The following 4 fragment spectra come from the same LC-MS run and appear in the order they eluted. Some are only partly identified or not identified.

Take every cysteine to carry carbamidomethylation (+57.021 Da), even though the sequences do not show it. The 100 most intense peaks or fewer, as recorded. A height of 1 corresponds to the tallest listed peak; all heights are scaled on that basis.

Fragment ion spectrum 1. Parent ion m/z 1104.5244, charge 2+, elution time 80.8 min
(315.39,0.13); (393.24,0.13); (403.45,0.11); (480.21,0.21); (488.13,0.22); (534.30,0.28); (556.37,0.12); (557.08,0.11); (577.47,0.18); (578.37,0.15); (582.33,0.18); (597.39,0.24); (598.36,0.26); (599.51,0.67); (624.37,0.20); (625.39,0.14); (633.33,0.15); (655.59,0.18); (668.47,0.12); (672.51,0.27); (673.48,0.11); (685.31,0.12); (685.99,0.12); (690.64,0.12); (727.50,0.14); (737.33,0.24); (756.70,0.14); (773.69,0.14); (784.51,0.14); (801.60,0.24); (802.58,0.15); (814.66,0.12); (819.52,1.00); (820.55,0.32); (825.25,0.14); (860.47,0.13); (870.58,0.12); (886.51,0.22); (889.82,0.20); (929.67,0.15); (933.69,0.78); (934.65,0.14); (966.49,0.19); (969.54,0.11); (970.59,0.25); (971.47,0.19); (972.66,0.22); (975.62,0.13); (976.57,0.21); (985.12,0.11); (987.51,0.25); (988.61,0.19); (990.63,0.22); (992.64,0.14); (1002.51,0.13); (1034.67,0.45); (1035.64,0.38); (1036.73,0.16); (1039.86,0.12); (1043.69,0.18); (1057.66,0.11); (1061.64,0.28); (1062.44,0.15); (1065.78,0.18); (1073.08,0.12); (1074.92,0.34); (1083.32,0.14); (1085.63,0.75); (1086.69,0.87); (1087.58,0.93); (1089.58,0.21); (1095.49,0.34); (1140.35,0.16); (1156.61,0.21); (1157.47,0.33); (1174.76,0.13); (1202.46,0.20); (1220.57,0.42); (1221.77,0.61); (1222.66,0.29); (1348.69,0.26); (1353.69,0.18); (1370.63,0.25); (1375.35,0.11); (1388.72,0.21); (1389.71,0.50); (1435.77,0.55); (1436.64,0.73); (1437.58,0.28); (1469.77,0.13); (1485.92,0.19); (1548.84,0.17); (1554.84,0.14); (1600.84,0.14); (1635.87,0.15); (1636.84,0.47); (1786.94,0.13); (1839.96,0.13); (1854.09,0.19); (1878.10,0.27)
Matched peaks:
* 403.45 = y4
* 534.30 = y5
* 819.52 = y8
* 933.69 = y9
* 1034.67 = y10
* 1220.57 = y11
* 1348.69 = y12
* 1435.77 = y13
* 1548.84 = y14
* 1635.87 = y15
* 860.47 = b8
* 1174.76 = b10
* 1389.71 = b12
* 556.37 = b5-NH3
* 970.59 = b9-H2O
* 1156.61 = b10-H2O
* 1469.77 = b13-NH3
* 1095.49 = prec-H2O++
* 820.55 = y8 iso1
* 934.65 = y9 iso1
* 1035.64 = y10 iso1
Call: Q(deam)LNSESLSQWTNPSTMANAK (about even, 60%) or QLN(deam)SESLSQWTNPSTMANAK (less likely, 30%)

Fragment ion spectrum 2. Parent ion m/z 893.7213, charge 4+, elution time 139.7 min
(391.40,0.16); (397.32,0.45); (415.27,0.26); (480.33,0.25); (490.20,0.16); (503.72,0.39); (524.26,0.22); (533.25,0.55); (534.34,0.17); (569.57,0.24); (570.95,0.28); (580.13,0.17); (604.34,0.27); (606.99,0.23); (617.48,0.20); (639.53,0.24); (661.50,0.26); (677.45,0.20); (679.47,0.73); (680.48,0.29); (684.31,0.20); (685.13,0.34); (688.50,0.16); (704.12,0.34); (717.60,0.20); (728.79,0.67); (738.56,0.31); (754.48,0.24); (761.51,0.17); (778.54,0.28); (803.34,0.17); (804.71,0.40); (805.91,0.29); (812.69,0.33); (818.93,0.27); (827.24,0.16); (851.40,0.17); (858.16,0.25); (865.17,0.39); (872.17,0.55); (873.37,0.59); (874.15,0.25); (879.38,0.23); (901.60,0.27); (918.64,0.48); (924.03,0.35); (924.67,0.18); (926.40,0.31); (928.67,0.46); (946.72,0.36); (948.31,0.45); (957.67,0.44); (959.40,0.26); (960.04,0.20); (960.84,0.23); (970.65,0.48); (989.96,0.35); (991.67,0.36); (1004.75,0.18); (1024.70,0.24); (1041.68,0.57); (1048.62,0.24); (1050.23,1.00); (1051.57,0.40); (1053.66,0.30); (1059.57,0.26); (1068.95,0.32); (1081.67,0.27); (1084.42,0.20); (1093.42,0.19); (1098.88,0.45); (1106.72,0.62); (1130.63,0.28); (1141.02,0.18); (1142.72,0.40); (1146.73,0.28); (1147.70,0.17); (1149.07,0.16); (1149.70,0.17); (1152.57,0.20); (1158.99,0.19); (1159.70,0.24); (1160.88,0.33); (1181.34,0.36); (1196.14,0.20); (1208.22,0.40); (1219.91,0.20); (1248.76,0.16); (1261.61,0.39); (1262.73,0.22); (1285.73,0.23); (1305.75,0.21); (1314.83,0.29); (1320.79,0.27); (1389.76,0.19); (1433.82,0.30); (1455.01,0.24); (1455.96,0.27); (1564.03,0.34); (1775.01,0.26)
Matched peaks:
* 533.25 = y5
* 604.34 = y6
* 717.60 = y7
* 804.71 = y8
* 918.64 = y9
* 1146.73 = y11
* 1050.23 = y20++
* 1106.72 = y21++
* 415.27 = b4
* 679.47 = b6
* 946.72 = b9
* 1059.57 = b10
* 901.60 = y9-NH3
* 397.32 = b4-H2O
* 661.50 = b6-H2O
* 1455.01 = b14-H2O
* 1455.96 = b14-NH3
* 534.34 = y5 iso1
* 680.48 = b6 iso1
* 1147.70 = y11 iso1
Call: TELATYPGIIVSNICPGPVQSNIVENSLAGEVTK selected as M+1 (about even, 50%) or TELATYPGIIVSNICPGPVQSNIVEN(deam)SLAGEVTK (less likely, 15%) or TELATYPGIIVSNICPGPVQSN(deam)IVENSLAGEVTK (less likely, 10%) or TELATYPGIIVSNICPGPVQ(deam)SNIVENSLAGEVTK (less likely, 10%)

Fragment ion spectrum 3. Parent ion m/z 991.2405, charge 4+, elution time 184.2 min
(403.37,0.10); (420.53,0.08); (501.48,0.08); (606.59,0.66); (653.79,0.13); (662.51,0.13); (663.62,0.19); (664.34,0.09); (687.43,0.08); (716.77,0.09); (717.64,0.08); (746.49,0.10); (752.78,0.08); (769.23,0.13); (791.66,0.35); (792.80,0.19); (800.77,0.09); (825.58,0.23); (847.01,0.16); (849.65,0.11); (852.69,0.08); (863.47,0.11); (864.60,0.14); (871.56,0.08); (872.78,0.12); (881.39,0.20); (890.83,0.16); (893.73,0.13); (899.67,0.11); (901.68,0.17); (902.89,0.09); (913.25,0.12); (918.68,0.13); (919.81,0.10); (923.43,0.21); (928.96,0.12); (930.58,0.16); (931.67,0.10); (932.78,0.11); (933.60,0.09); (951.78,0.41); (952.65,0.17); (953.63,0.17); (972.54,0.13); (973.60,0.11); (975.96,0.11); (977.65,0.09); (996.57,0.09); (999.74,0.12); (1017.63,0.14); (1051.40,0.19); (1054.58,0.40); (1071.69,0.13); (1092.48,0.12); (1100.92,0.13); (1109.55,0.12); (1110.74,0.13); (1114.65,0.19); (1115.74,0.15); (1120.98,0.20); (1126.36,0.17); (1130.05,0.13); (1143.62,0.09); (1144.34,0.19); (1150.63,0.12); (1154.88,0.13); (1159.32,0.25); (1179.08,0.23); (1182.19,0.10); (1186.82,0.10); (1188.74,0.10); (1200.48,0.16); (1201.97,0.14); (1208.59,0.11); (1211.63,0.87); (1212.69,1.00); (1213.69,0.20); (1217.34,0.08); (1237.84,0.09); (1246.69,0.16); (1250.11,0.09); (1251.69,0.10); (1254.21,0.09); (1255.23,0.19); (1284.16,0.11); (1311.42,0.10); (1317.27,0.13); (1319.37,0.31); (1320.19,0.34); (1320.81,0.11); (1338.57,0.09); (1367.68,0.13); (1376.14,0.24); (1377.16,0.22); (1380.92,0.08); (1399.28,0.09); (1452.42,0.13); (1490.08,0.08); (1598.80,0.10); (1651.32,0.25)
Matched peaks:
* 662.51 = y5
* 791.66 = y6
* 951.78 = y7
* 1114.65 = y8
* 1211.63 = y9
* 606.59 = y9++
* 863.47 = b7
* 1186.82 = b10
* 1017.63 = b18++
* 1217.34 = b22++
* 1319.37 = b24++
* 1376.14 = b25++
* 792.80 = y6 iso1
* 952.65 = y7 iso1
* 1115.74 = y8 iso1
Call: DEDKDLFPLLECLSSVATALQSGFLPYCEPVYQR selected as M+1 (highly likely, 85%)
Molecular formula: C177H270N42O57S2

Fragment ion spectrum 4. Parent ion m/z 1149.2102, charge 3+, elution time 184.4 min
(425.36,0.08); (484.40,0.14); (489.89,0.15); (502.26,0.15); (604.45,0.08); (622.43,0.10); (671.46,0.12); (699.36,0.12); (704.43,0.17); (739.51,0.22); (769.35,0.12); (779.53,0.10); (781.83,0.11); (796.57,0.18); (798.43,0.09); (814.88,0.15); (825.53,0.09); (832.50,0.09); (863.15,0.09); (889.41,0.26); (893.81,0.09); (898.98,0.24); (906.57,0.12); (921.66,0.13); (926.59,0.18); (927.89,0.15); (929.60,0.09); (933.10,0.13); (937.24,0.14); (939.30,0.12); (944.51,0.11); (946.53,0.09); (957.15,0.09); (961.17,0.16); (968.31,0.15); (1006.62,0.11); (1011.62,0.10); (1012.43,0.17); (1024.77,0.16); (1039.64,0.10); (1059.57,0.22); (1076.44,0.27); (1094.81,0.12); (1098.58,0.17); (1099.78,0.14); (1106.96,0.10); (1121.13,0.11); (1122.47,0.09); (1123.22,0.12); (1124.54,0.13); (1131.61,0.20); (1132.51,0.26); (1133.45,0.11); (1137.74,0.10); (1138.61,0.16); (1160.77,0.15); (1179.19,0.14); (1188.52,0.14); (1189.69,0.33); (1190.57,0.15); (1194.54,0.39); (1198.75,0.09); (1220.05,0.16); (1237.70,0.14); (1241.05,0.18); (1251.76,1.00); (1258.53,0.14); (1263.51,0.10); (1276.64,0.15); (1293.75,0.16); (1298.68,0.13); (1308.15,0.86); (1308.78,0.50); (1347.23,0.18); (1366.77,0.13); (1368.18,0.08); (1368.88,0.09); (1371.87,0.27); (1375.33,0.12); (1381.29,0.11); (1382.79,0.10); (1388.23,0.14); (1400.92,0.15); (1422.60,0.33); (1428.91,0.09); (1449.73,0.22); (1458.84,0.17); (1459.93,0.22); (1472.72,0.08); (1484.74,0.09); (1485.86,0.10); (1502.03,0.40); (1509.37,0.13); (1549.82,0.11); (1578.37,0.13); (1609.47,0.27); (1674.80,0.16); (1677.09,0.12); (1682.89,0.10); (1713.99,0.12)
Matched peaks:
* 906.57 = y7
* 1124.54 = y9
* 939.30 = y17++
* 1194.54 = y21++
* 1251.76 = y22++
* 1308.15 = y23++
* 1400.92 = y25++
* 1502.03 = y27++
* 1609.47 = y29++
* 944.51 = b9
* 1059.57 = b10
* 1293.75 = b12
* 1682.89 = b15
* 889.41 = y7-NH3
* 1188.52 = b11-H2O
* 1012.43 = b18++ or y18++
* 1422.60 = y13 or b13
Call: LDTNSDGQLDFSEFLN(deam)LIGGLAM(ox)ACHDSFLK (less likely, 35%)

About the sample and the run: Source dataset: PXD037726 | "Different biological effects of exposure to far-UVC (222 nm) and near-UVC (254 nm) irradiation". The sample originates from Homo sapiens. Sample details: strain: reconstructed human skin (full-thickness, in vitro); material: epidermis; treatment: unirradiated control; time: 0 hour. The peptides come from proteins digested with trypsin. MS2 spectra: CID, acquired on LTQ Orbitrap Velos. MS2 resolution: low (0.5 m/z tolerance).